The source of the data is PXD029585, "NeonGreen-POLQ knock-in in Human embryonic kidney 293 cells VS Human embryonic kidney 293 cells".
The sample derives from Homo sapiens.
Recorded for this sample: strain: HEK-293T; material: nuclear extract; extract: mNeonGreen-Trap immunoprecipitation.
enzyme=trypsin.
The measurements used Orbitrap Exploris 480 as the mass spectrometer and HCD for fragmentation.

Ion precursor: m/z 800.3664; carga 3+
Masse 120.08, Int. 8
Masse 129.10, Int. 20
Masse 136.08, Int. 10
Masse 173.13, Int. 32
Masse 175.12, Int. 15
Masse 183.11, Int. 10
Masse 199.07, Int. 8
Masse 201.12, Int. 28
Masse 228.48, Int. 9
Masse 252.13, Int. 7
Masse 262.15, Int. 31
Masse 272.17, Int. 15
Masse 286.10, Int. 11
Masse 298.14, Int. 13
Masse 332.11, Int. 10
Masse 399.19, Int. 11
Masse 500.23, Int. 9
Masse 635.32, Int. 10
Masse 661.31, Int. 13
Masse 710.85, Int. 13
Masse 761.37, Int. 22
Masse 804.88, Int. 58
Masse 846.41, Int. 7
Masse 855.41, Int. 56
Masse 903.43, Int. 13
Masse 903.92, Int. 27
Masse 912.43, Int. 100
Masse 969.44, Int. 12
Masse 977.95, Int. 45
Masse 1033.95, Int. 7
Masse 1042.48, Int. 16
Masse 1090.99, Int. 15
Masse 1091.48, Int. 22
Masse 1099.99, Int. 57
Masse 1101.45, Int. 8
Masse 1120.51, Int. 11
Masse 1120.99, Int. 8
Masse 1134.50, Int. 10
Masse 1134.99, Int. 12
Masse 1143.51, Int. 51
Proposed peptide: LSS(+27.99)EMNTSTVNSAREELMESR
Confidence: 0.90
Competing matches: n/a
PTMs: formylation on S3
Chemical formula: C94H159N29O40S2
Calculated mass: 2398.0741 Da
Mass error: +1.4 ppm
Share of listed intensity explained: 83%
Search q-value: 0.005
Source protein: Lamin-B1 (LMNB1, P20700)
Position in protein: 277-297
Taxon: Homo sapiens
Order not fixed by the main ion series: N11-E16, L17-E19
Annotated peaks: 912.43: y16++; 804.88: y14++; 1099.99: y19++; 855.41: y15++; 1143.51: y20++; 977.95: y17++; 173.13: a2+; 262.15: y2+; 201.12: b2+; 903.92: y16-NH3++; 1091.48: y19-NH3++; 761.37: y13++; 1042.48: y18++; 175.12: y1+; 1090.99: y19-H2O++; 298.14: b3-H2O+; 710.85: y12++; 903.43: y16-H2O++; 661.31: y11++; 1134.99: y20-NH3++; 969.44: y17-NH3++; 183.11: b2-H2O+; 635.32: y5+; 332.11: internal SS(+27.99)E; 1134.50: y20-H2O++; 1033.95: y18-NH3++